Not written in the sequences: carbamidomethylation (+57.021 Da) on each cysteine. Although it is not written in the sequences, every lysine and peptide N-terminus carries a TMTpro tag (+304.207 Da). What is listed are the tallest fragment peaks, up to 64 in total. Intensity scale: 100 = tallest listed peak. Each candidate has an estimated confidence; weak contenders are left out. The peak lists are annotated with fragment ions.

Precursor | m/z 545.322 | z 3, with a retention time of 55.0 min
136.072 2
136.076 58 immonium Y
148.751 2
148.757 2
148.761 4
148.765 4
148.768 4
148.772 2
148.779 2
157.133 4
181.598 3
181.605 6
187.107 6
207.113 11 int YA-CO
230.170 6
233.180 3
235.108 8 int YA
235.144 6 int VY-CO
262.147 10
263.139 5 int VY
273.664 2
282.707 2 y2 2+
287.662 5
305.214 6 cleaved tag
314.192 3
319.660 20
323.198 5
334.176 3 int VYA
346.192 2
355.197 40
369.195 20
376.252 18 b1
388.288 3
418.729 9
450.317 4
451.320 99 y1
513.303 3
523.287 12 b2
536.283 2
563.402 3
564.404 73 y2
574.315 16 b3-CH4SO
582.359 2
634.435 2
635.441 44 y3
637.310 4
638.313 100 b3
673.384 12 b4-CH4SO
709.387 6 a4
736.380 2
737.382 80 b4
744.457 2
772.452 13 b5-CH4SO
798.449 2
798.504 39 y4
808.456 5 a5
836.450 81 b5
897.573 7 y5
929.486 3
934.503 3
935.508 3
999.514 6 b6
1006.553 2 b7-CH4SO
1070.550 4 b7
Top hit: AM[+15.9949]DVVYALK (99%)
Modified residues: oxidation on M2 | Theoretical neutral mass: 1632.9406 Da | Cleavages seen: 8 of 8 | Precursor neutral mass: 1632.944 Da | Residues whose order the peaks leave open: none

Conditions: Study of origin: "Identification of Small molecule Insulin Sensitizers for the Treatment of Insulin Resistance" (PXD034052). Taxonomy: Mus musculus. The sample: multiplex: pooled TMTpro-16plex channels of mixed experimental conditions. Digested with trypsin. MS/MS on Orbitrap Eclipse, fragmentation by HCD.